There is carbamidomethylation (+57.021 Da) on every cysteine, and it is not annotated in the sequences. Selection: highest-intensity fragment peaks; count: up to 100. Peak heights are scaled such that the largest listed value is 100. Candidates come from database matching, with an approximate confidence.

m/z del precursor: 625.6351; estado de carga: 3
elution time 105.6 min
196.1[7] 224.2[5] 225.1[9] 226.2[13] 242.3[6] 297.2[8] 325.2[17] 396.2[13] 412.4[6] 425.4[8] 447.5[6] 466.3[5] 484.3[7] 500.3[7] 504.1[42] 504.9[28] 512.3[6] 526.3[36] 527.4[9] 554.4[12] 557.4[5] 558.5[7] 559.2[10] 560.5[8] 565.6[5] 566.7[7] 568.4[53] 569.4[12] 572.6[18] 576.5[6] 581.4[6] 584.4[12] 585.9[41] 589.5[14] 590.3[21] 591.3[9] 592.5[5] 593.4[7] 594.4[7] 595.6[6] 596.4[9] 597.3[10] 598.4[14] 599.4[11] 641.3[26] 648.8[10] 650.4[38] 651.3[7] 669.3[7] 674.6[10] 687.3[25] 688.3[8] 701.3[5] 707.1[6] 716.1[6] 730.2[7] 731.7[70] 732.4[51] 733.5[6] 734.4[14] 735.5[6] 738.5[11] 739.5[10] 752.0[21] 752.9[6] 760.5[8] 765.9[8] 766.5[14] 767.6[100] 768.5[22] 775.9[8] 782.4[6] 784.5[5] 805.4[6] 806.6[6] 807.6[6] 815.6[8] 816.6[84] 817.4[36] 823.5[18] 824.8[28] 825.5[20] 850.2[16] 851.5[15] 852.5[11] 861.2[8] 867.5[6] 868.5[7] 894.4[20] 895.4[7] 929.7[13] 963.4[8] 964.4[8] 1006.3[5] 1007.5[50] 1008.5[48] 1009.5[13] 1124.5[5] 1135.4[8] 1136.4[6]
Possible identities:
1. QNVAYEYLCHLEEAK[Label:13C(6)15N(2)]	almost certain, 99%
Modified residues: a heavy SILAC label on K15
Precursor error: +4.0 ppm
Explained intensity: 39%
Protein's organism: Homo sapiens
Ion assignments: 225.1 b(2)-H2O, 226.2 y(2), 325.2 b(3)-NH3, 396.2 b(4)-NH3, 484.3 y(4), 504.1 y(8)++, 559.2 b(5)-NH3, 585.9 y(9)++, 597.3 y(5), 650.4 y(10)++, 687.3 b(6)-H2O or b(11)-H2O++, 731.7 y(11)++, 734.4 y(6), 735.5 y(6) isotope, 752.0 b(12)-H2O++, 767.6 y(12)++, 816.6 b(13)-H2O++ or y(13)++, 868.5 b(7), 894.4 y(7), 895.4 y(7) isotope, 1007.5 y(8)

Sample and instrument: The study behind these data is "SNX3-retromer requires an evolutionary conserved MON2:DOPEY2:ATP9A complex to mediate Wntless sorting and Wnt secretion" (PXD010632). The sample under study is from Homo sapiens. Recorded for this sample: strain: RPE-1; material: cell lysate; extract: GFP nanotrap immunoprecipitation; silac channels: GFP (light), GFP-SNX3 (medium), GFP-SNX12 (heavy). Proteolytic enzyme: trypsin. Fragment spectra were generated by CID and measured on LTQ Orbitrap Velos. Fragments were measured at unit resolution, so match them within 0.5 m/z.